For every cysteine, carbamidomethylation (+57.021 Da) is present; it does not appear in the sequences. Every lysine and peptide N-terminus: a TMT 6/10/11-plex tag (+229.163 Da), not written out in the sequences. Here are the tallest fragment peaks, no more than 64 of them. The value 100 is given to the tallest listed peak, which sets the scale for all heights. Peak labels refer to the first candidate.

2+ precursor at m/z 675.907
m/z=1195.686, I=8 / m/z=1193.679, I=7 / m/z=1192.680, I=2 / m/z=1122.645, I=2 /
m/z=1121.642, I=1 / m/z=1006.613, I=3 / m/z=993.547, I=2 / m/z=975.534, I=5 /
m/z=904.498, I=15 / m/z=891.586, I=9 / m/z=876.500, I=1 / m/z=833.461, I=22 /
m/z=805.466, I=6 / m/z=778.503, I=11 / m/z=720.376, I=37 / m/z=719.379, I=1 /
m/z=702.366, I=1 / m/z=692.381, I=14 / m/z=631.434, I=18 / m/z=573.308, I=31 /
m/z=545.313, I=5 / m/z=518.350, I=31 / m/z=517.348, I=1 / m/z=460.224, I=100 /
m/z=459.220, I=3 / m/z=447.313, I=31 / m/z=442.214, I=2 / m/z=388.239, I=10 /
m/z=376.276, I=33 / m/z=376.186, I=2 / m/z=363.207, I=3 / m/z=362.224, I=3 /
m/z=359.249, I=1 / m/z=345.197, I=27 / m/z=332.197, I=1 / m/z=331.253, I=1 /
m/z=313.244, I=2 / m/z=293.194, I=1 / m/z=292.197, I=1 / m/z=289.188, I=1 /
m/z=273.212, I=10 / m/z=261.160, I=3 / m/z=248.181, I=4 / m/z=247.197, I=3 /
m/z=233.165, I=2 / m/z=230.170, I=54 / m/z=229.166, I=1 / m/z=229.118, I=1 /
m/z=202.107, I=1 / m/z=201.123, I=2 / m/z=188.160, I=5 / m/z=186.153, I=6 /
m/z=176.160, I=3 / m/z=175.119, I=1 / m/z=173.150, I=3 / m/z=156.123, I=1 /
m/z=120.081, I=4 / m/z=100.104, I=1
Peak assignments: 376.276 [y1+]; 447.313 [y2+]; 518.350 [y3+]; 631.434 [y4+]; 778.503 [y5+]; 891.586 [y6+]; 1006.613 [y7+]; 345.197 [b1+]; 460.224 [b2+]; 573.308 [b3+]; 720.376 [b4+]; 833.461 [b5+]; 904.498 [b6+]; 975.534 [b7+]; 359.249 [y1-NH3+]; 442.214 [b2-H2O+]; 702.366 [b4-H2O+]; 545.313 [a3+]; 692.381 [a4+]; 805.466 [a5+]; 876.500 [a6+]; 201.123 [internal DL-CO]; 229.118 [internal DL]; 233.165 [internal LF-CO]; 261.160 [internal LF]; 332.197 [internal FLA]; 376.186 [internal DLF]; 120.081 [imm(F)]; 230.170 [cleaved tag]
First choice: DDLFLAAK
ID confidence: 99%
Calculated mass: 1349.7960 Da | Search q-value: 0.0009 | Protein's organism: Mus musculus | Order not shown by the fragments: none

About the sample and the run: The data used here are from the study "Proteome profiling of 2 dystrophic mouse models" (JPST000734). The sample analysed here came from Mus musculus. Sample conditions: strain: C57BL/6 background; material: tibialis anterior muscle; health: mixed: healthy and Duchenne muscular dystrophy models; time: 80 weeks of age; multiplexed genotypes: wild type, mdx, mdx52 (3 mice each); fraction: IEF fraction 22. Digestion enzyme: trypsin. MS2 spectra: HCD, acquired on Q Exactive.